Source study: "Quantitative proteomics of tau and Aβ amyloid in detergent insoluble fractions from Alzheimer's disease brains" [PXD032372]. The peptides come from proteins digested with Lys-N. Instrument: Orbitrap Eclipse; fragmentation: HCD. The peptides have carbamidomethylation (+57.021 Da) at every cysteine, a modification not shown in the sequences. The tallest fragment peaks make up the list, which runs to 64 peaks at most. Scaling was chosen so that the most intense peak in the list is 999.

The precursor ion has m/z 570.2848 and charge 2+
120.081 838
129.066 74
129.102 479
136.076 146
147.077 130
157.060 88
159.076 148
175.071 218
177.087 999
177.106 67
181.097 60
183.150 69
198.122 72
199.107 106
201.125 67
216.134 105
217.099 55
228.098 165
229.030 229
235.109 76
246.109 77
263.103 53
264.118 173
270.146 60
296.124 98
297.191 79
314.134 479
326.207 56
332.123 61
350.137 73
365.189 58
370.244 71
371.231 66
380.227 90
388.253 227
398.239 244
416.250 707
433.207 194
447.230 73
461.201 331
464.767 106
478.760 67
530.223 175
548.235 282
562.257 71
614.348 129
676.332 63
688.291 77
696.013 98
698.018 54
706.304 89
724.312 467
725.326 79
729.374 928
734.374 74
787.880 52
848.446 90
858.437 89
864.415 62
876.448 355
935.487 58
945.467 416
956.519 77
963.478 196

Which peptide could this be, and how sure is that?
KSTVPTDFSSA
Confidence: 0.99

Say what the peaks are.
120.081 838 imm F
129.066 74 none
129.102 479 none
136.076 146 none
147.077 130 int(SS-CO)
157.060 88 int(SS-H2O)
159.076 148 y2-H2O
175.071 218 int(SS)
177.087 999 y2
177.106 67 none
181.097 60 none
183.150 69 none
198.122 72 b2-H2O
199.107 106 b2-NH3
201.125 67 int(TV)
216.134 105 b2
217.099 55 none
228.098 165 none
229.030 229 none
235.109 76 int(FS)
246.109 77 y3-H2O
263.103 53 int(DF)
264.118 173 y3
270.146 60 none
296.124 98 int(PTD-H2O)
297.191 79 none
314.134 479 int(PTD)
326.207 56 none
332.123 61 none
350.137 73 none
365.189 58 b7 2+
370.244 71 none
371.231 66 none
380.227 90 none
388.253 227 a4
398.239 244 b4-H2O
416.250 707 b4
433.207 194 none
447.230 73 none
461.201 331 int(PTDF)
464.767 106 none
478.760 67 none
530.223 175 none
548.235 282 int(PTDFS)
562.257 71 none
614.348 129 b6
676.332 63 none
688.291 77 none
696.013 98 none
698.018 54 none
706.304 89 y7-H2O
724.312 467 y7
725.326 79 none
729.374 928 b7
734.374 74 none
787.880 52 none
848.446 90 a8
858.437 89 b8-H2O
864.415 62 none
876.448 355 b8
935.487 58 a9
945.467 416 b9-H2O
956.519 77 none
963.478 196 b9

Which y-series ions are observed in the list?
y2, y3 and y7.